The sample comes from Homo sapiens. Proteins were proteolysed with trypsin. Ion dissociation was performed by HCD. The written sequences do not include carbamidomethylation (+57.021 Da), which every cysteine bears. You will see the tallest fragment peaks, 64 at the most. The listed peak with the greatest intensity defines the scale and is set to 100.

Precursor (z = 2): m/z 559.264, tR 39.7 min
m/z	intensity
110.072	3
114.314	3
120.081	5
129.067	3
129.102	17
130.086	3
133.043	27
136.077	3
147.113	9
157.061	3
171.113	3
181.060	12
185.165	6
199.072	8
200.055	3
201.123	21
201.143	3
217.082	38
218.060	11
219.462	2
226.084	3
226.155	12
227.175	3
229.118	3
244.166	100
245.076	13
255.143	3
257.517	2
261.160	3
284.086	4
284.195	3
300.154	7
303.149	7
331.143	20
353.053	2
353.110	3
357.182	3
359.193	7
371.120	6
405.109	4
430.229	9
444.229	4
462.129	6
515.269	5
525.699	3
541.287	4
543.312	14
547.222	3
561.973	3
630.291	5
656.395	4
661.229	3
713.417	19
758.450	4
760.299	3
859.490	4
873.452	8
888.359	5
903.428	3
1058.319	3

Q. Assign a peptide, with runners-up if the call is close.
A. N[Deamidated]ECGILADPK
Chance of being right: 99%

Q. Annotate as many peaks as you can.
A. 147.113 y1 +K, 244.166 y2 +P, 359.193 y3 +D, 430.229 y4 +A, 543.312 y5 +L, 656.395 y6 +I, 713.417 y7 +G, 873.452 y8 +C, 245.076 b2 +N[Deamidated]E, 405.109 b3 +C, 462.129 b4 +G, 129.102 y1-H2O, 130.086 y1-NH3, 226.155 y2-H2O, 217.082 a2, 171.113 int GI, 218.060 int CG, 227.175 int IL, 284.195 int GIL, 300.154 int LAD, 331.143 int CGI, 444.229 int CGIL, 133.043 imm C(cam)

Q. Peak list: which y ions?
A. y1, y2, y3, y4, y5, y6, y7 and y8.

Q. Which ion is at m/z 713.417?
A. At m/z 713.417: y7, corresponding to the last 7 residues (GILADPK), charge 1+.

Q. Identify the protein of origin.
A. IgGFc-binding protein (FCGBP, Q9Y6R7), residues 1063 to 1072.